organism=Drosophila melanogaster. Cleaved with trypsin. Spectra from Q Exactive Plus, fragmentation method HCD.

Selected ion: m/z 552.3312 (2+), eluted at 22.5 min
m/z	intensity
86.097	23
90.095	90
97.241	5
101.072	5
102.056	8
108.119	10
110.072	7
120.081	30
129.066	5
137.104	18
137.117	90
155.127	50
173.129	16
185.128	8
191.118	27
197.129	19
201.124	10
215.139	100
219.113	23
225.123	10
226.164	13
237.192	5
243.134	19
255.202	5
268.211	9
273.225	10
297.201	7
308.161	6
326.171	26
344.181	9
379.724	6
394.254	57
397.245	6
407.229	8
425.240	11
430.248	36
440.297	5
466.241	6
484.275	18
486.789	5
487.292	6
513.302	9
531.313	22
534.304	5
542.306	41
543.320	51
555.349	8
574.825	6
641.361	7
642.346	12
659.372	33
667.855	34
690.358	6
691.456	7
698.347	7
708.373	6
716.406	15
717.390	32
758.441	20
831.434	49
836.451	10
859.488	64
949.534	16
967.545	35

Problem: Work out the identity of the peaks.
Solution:
  155.127 y1 +K[Label:13C(6)15N(2)]
  268.211 y2 +L
  440.297 y4 +TA
  716.406 y6 +FE
  831.434 y7 +D
  967.545 y8 +K[Label:13C(6)15N(2)]
  484.275 y8^2
  273.225 b2 +K[Label:13C(6)15N(2)]K[Label:13C(6)15N(2)]
  836.451 b7
  949.534 b8 +L
  137.117 y1-18
  543.320 parent-18^2
  86.097 immonium L/I
  102.056 immonium E
  120.081 immonium F

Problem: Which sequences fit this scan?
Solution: K[Label:13C(6)15N(2)]K[Label:13C(6)15N(2)]DFETALK[Label:13C(6)15N(2)]
P(correct): 99%

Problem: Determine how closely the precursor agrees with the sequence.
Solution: m/z calculated: 552.3297. Resulting error: +2.7 ppm.

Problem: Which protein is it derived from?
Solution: Stress-induced-phosphoprotein 1 (Stip1, Q9VPN5), residues 188 to 196.